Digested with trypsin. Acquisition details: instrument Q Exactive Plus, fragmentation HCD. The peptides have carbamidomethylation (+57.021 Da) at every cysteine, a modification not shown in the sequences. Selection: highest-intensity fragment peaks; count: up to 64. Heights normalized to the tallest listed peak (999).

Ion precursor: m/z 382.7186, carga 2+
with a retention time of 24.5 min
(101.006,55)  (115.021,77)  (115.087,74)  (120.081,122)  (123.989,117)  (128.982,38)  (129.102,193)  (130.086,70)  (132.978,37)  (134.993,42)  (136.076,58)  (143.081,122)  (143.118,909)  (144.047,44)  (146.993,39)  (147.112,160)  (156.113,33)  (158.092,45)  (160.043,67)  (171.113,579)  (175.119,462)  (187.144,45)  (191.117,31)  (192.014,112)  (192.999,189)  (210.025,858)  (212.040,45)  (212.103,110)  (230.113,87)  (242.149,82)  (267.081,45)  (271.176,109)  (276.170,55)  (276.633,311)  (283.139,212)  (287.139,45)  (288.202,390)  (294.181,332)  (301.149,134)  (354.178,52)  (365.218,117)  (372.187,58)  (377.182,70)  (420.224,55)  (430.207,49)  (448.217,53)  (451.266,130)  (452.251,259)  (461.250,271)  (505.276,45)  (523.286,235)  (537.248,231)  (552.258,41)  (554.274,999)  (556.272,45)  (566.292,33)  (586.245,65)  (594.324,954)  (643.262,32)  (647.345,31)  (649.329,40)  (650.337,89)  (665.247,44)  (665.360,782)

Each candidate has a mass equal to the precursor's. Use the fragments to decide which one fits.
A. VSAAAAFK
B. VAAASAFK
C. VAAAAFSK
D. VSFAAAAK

Option B, VAAASAFK. Count the b and y ions that match: 4 for A, 9 for B, 7 for C and 2 for D.

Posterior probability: 99%
Assignments: 115.087 int. AA-CO, 120.081 imm F, 129.102 y(1)-H2O+, 130.086 y(1)-NH3+, 143.081 int. AA, 143.118 a(2)+, 147.112 y(1)+, 171.113 b(2)+, 212.103 int. AAS-H2O, 230.113 int. AAS, 242.149 b(3)+, 276.170 y(2)-H2O+, 294.181 y(2)+, 301.149 int. AAAS, 365.218 y(3)+, 377.182 int. ASAF, 452.251 y(4)+, 505.276 y(5)-H2O+, 523.286 y(5)+, 594.324 y(6)+, 647.345 y(7)-H2O+, 665.360 y(7)+